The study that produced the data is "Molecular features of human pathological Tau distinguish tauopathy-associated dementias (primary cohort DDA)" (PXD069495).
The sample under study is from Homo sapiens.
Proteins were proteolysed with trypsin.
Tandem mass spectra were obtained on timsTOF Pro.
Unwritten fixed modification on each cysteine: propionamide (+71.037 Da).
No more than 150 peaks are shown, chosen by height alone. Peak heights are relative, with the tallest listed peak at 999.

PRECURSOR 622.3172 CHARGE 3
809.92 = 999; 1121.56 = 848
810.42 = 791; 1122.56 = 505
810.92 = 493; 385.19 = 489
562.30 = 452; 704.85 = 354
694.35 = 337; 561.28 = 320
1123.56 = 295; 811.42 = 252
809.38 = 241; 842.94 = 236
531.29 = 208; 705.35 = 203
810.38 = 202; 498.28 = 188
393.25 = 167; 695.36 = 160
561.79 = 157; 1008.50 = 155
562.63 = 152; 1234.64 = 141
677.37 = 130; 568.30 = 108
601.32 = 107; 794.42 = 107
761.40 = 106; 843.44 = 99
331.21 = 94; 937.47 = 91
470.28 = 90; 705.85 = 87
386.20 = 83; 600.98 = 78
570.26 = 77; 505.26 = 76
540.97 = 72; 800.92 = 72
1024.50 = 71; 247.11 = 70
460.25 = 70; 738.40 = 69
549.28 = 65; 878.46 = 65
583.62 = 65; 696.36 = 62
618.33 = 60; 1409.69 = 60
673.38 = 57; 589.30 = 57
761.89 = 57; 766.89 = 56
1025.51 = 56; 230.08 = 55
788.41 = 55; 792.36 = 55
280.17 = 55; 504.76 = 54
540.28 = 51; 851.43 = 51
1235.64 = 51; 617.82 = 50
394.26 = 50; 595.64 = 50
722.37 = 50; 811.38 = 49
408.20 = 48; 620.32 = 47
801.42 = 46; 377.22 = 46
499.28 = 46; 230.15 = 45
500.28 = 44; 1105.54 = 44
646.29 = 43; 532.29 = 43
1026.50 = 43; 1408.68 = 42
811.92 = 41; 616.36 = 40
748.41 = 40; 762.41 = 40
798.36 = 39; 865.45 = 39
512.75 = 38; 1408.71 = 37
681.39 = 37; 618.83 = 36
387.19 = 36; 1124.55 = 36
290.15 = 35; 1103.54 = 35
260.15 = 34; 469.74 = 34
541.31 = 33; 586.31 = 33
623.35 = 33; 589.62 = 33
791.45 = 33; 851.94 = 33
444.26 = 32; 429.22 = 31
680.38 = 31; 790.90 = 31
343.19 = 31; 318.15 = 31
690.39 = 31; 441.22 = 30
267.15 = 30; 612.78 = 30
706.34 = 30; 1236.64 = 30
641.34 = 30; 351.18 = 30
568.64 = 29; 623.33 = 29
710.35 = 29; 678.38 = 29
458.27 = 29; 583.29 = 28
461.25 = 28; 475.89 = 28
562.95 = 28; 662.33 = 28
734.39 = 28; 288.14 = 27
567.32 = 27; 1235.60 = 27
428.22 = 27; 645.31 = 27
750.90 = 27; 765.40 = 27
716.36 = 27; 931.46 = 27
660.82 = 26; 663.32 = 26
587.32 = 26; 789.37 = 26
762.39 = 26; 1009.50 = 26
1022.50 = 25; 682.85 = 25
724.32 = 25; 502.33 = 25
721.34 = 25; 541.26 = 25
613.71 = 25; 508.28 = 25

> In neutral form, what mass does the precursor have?
1863.930 Da, i.e. (m/z − 1.00728) × 3.

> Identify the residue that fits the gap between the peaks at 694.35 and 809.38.
Subtraction gives 115.03, which matches the residue mass of aspartate (D) (115.03).

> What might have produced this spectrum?
VM[Oxidation]PICLPSKDYAEVGR
Estimated confidence: near certain

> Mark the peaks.
809.92 y14 2+ | 1121.56 y10 | 810.42 y14 2+ isotope | 1122.56 y10 isotope | 810.92 y14 2+ 2nd isotope | 385.19 PIC internal | 704.85 y12 2+ | 694.35 y6 | 561.28 y10 2+ | 1123.56 y10 2nd isotope | 811.42 y14 2+ 3rd isotope | 809.38 y7 | 531.29 y5 | 705.35 y12 2+ isotope | 810.38 y7 isotope | 498.28 PICL internal | 393.25 b4-CH4SO | 695.36 y6 isotope | 561.79 y10 2+ isotope | 1234.64 y11 | 601.32 parent-CH4SO 3+ isotope | 761.40 y13 2+ | 331.21 y3 | 937.47 y8 | 705.85 y12 2+ 2nd isotope | 386.20 PIC internal isotope | 600.98 parent-CH4SO 3+ | 800.92 y14-H2O 2+ | 1024.50 y9 | 247.11 b2 | 460.25 y4 | 696.36 y6 2nd isotope | 1409.69 y12 isotope | 1025.51 y9 isotope | 792.36 y7-NH3 | 280.17 b3-CH4SO | 540.28 y14 3+ | 1235.64 y11 isotope | 617.82 y11 2+ | 394.26 b4-CH4SO isotope | 811.38 y7 2nd isotope | 801.42 y14-H2O 2+ isotope | 499.28 PICL internal isotope | 532.29 y5 isotope | 1408.68 y12 | 512.75 y9 2+ | 1103.54 y10-H2O | 680.38 b6-CH4SO | 1236.64 y11 2nd isotope | 288.14 IC internal